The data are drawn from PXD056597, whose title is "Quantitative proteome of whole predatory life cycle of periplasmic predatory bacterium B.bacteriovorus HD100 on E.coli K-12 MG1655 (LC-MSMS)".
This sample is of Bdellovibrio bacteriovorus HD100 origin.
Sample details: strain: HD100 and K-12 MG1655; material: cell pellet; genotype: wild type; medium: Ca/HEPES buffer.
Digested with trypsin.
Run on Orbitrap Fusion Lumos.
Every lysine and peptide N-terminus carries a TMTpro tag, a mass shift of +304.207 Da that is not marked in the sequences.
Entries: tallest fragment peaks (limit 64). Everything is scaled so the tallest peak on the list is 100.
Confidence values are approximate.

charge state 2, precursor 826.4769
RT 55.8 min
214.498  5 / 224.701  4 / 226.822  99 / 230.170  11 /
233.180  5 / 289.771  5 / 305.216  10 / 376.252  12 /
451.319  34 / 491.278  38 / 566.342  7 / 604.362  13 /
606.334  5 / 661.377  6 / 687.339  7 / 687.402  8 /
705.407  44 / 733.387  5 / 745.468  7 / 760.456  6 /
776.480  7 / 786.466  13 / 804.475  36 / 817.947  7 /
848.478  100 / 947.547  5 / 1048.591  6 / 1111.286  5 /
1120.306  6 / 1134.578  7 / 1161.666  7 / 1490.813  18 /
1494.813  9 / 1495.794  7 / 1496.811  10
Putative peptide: ADITVPGQDK - 0.99
Theoretical neutral mass: 1650.9438 Da | Precursor error: -2.7 ppm | Matched intensity: 59% | Backbone bonds with an ion: 7 of 9 | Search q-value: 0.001 | From protein: Cell wall surface anchor family protein (Bd2734, Q6MJN8) | Precursor neutral mass: 1650.939 Da | Residues whose order the peaks leave open: P6-Q8
Fragment assignments:
214.498  5 [none] / 224.701  4 [none] / 226.822  99 [none] / 230.170  11 [none] /
233.180  5 [none] / 289.771  5 [none] / 305.216  10 [intact tag] / 376.252  12 [b1] /
451.319  34 [y1] / 491.278  38 [b2] / 566.342  7 [y2] / 604.362  13 [b3] /
606.334  5 [none] / 661.377  6 [none] / 687.339  7 [none] / 687.402  8 [b4-H2O] /
705.407  44 [b4] / 733.387  5 [none] / 745.468  7 [none] / 760.456  6 [none] /
776.480  7 [a5] / 786.466  13 [b5-H2O] / 804.475  36 [b5] / 817.947  7 [none] /
848.478  100 [y5] / 947.547  5 [y6] / 1048.591  6 [y7] / 1111.286  5 [none] /
1120.306  6 [none] / 1134.578  7 [none] / 1161.666  7 [y8] / 1490.813  18 [none] /
1494.813  9 [none] / 1495.794  7 [none] / 1496.811  10 [none]